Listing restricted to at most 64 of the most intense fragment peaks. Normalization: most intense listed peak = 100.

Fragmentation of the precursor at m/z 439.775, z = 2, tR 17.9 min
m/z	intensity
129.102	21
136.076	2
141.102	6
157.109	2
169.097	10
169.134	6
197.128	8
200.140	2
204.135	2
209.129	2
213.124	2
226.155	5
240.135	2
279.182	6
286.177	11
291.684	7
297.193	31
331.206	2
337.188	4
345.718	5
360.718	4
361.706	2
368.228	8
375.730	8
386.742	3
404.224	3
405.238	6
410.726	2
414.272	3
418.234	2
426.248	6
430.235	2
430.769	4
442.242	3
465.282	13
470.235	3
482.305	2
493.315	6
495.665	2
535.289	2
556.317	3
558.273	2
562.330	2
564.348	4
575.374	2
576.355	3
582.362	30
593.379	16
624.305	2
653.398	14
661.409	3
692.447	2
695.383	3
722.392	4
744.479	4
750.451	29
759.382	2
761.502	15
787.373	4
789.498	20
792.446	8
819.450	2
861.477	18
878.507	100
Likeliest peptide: KPAPAKPVA
Confidence: 0.99
Mods: none
Chemical formula: C41H71N11O10
Calculated mass: 877.5385 Da
Share of listed intensity explained: 54%
Cleavages seen: 7 of 8
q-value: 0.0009
Protein: Collagen alpha-3(VI) chain (COL6A3, P12111)
Protein positions: 2911-2919
Neutral mass: 877.535 Da
Ion assignments:
mz,ion
141.10,int PA-CO
169.10,int PA
169.13,int PV-CO
197.13,int PV
200.14,int AK
209.13,b2-NH3
226.16,b2
240.14,int APA
279.18,b3-H2O
286.18,y3
291.68,y6^2
297.19,b3
337.19,int PAPA
345.72,b7^2
368.23,int APAK
375.73,y8^2
386.74,b8-NH3^2
414.27,y4
430.77,parent-H2O^2
465.28,b5
493.32,int PAKPV
576.36,b6-NH3
582.36,y6
593.38,b6
653.40,y7
750.45,y8
761.50,a8
789.50,b8

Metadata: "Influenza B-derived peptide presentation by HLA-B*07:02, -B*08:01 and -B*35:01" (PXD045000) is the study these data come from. The sample is from Homo sapiens. Sample conditions: strain: C1R.B*07:02; material: B-lymphoblastoid cells; genotype: transfected with HLA-B*07:02; treatment: uninfected; extract: HLA class I peptides immunopurified with W6/32 antibody; fraction: pool 4. These peptides were analyzed without prior protease digestion. Note that the instrument was Q Exactive.